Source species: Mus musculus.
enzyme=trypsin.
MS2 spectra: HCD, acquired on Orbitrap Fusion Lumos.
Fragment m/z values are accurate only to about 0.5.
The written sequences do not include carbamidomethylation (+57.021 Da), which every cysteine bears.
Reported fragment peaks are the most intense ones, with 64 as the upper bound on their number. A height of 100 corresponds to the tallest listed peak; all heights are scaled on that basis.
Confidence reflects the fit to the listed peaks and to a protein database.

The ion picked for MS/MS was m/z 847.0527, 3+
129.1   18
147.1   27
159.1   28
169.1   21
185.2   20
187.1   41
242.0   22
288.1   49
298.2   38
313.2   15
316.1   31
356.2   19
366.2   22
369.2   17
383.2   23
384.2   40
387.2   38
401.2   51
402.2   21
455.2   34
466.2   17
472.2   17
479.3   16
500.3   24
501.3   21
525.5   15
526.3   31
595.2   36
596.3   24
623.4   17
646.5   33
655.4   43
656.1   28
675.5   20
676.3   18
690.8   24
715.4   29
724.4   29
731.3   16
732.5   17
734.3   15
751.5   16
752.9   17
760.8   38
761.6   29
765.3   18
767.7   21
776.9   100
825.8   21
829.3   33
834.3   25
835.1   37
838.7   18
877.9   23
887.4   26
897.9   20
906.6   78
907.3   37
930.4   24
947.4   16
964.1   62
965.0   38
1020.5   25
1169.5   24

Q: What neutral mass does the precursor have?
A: Take the m/z, subtract 1.00728, multiply what remains by 3, and you get 2538.136 Da.

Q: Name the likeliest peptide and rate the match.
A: VSEALLDGSFGNCSSQYEEYRK
Confidence: very high, 99%

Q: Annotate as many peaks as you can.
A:
ion	m/z
y1-H2O	129.1
y1	147.1
a2	159.1
b2-H2O	169.1
b2	187.1
a3	288.1
b3-H2O or y4++	298.2
b3	316.1
b4-H2O	369.2
b4	387.2
y3	466.2
b5	500.3
y10++	675.5
y5	724.4
y11++	732.5
y12++	760.8
y13++	834.3
y14++	877.9
y6	887.4
y15++	906.6
y16++	964.1
y17++	1020.5

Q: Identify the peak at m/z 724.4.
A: It is y5 at m/z 724.4: the last 5 residues (EEYRK), charge 1+.

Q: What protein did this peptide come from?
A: N-alpha-acetyltransferase 16, NatA auxiliary subunit (Naa16, Q9DBB4), residues 804 to 825.

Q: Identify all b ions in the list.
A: b2, b3, b4 and b5.